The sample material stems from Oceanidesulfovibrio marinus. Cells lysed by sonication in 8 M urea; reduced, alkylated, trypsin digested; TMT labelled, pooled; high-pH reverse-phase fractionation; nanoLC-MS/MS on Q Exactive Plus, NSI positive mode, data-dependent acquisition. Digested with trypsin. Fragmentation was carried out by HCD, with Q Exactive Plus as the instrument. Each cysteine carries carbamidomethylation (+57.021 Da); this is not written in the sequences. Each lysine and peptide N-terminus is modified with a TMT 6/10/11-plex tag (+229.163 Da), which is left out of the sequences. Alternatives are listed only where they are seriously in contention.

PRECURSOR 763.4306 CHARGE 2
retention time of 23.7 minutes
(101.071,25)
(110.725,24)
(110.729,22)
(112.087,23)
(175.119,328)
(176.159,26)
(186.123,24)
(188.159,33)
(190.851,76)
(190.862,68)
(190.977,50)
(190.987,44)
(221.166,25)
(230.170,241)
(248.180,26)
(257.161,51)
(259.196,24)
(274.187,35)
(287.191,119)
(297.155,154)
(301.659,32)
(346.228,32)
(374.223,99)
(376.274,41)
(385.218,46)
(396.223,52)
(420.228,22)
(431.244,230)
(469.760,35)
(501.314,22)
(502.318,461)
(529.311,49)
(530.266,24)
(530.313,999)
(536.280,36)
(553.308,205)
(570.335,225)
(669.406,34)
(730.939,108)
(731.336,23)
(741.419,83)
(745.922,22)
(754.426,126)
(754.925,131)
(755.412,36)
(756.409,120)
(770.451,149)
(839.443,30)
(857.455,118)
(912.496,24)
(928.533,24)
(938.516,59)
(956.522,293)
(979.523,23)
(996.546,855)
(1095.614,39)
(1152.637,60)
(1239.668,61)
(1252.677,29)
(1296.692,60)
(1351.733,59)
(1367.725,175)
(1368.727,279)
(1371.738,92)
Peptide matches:
- GSGVPETVPAQVR	0.99
Formula: C63[13C]4H113N18[15N]O21
Monoisotopic mass: 1524.8463 Da
Mass error: +0.2 ppm
Cleavages seen: 9 of 12
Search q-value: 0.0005
Protein's organism: Oceanidesulfovibrio marinus
Precursor neutral mass: 1524.847 Da
Identified fragments:
(101.071,25) (Imm-Q)
(110.725,24) (?)
(110.729,22) (?)
(112.087,23) (Imm-R-NH3)
(175.119,328) (y1)
(176.159,26) (?)
(186.123,24) (?)
(188.159,33) (?)
(190.851,76) (?)
(190.862,68) (?)
(190.977,50) (?)
(190.987,44) (?)
(221.166,25) (?)
(230.170,241) (intact tag)
(248.180,26) (?)
(257.161,51) (y2-NH3)
(259.196,24) (a1)
(274.187,35) (y2)
(287.191,119) (b1)
(297.155,154) (internal PAQ)
(301.659,32) (?)
(346.228,32) (a2)
(374.223,99) (b2)
(376.274,41) (?)
(385.218,46) (y3-NH3)
(396.223,52) (internal VPAQ)
(420.228,22) (?)
(431.244,230) (b3)
(469.760,35) (?)
(501.314,22) (?)
(502.318,461) (a4)
(529.311,49) (?)
(530.266,24) (?)
(530.313,999) (b4)
(536.280,36) (?)
(553.308,205) (y5-NH3)
(570.335,225) (y5)
(669.406,34) (y6)
(730.939,108) (?)
(731.336,23) (?)
(741.419,83) (?)
(745.922,22) (?)
(754.426,126) (prec-H2O(2+))
(754.925,131) (prec-H2O(2+) iso1)
(755.412,36) (?)
(756.409,120) (b6)
(770.451,149) (y7)
(839.443,30) (b7-H2O)
(857.455,118) (b7)
(912.496,24) (?)
(928.533,24) (a8)
(938.516,59) (b8-H2O)
(956.522,293) (b8)
(979.523,23) (y9-NH3)
(996.546,855) (y9)
(1095.614,39) (y10)
(1152.637,60) (y11)
(1239.668,61) (y12)
(1252.677,29) (b11)
(1296.692,60) (?)
(1351.733,59) (b12)
(1367.725,175) (?)
(1368.727,279) (?)
(1371.738,92) (?)